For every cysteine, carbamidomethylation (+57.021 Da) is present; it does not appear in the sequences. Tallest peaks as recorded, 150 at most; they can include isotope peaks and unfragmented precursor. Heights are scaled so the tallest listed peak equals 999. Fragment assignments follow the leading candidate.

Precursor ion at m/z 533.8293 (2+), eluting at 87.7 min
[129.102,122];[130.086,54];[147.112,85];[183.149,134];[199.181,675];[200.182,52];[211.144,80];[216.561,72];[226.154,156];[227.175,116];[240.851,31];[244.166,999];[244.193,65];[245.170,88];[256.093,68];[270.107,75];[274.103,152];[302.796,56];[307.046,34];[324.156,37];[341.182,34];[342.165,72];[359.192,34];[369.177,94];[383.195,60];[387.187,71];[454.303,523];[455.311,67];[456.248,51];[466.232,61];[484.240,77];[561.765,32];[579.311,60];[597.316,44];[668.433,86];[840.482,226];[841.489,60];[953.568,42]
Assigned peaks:
- y1-H2O, 129.10
- y1-NH3, 130.09
- y1, 147.11
- internal LP-CO, 183.15
- a2, 199.18
- a2 isotope, 200.18
- internal LP, 211.14
- y2-H2O, 226.15
- b2, 227.18
- y2, 244.17
- y2 isotope, 245.17
- internal GDT-H2O, 256.09
- internal GDT, 274.10
- internal LGDT, 387.19
- y4, 454.30
- y4 isotope, 455.31
- y6, 668.43
- y8, 840.48
- y8 isotope, 841.49
- y9, 953.57
Best candidate: ILGDTLPLPK [99%]
Molecular formula: C50H87N11O14
Calculated mass: 1065.6434 Da
Mass error: +0.6 ppm
Intensity explained: 80%
Bond coverage: 6 of 9
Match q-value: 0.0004
Protein: Threonine synthase (thrC, B4F2U9)
Position in protein: 389-398
Organism: Proteus mirabilis
Stretches of unproven order: G3-D4, T5-L6, P7-L8

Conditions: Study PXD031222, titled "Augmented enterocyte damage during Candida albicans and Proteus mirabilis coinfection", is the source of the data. The study's record names Candida albicans and Proteus mirabilis HI4320. Digestion enzyme: trypsin. Instrument | Q Exactive HF.